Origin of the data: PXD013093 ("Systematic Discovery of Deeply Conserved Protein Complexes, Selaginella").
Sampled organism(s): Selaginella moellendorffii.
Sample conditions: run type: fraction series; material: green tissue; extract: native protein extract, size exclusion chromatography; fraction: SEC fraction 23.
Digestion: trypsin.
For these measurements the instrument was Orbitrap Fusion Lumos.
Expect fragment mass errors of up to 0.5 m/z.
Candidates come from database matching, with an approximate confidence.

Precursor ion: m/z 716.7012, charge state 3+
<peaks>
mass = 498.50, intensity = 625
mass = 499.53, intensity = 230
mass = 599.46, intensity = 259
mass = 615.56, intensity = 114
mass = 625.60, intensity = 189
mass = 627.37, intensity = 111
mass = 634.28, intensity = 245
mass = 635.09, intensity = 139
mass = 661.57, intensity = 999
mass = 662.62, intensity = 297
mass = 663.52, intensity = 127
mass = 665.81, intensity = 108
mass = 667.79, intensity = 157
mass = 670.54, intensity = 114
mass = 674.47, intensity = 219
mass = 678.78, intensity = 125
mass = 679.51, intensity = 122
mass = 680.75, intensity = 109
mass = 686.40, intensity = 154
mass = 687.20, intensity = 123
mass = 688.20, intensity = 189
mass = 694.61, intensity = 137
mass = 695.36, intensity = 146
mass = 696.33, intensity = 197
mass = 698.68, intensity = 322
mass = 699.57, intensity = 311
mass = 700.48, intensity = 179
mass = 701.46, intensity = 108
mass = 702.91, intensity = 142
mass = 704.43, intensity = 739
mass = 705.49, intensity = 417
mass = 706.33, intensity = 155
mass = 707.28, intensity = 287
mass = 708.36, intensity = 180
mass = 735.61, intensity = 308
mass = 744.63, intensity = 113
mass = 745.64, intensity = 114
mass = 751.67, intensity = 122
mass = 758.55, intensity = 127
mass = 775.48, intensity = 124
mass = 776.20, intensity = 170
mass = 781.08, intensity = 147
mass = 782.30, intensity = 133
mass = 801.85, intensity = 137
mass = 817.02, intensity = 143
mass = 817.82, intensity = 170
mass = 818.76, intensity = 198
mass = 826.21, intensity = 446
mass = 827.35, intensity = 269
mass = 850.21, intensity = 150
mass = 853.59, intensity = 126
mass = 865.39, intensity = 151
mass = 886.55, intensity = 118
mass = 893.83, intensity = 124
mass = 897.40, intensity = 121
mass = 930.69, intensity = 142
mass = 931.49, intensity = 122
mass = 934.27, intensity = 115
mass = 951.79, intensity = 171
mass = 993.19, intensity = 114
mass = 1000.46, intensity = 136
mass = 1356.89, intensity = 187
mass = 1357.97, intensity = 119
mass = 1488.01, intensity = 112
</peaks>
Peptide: EALEGVAMELEDSLYPLLR, strong
Chemical formula: C95H154N22O32S
Calculated monoisotopic mass: 2147.0820 Da
Error: -0.1 ppm
Share of listed intensity explained: 34%
Bonds covered: 8 of 18
Observed mass: 2147.082 Da
Order taken from the database: E1-E4, G5-V6, L10-S13, P16-R19
Interpreted peaks:
| m/z | ion |
|---|---|
| 661.57 | y5 |
| 498.50 | y4 |
| 826.21 | b15 2+ |
| 735.61 | b14-H2O 2+ |
| 662.62 | y5 isotope |
| 599.46 | b6 |
| 499.53 | y4 isotope |
| 674.47 | y11 2+ |
| 688.20 | b13 2+ |
| 930.69 | b9 |
| 853.59 | y15 2+ |
| 775.48 | y13 2+ |
| 670.54 | b7 |
| 744.63 | b14 2+ |
| 1488.01 | b14 |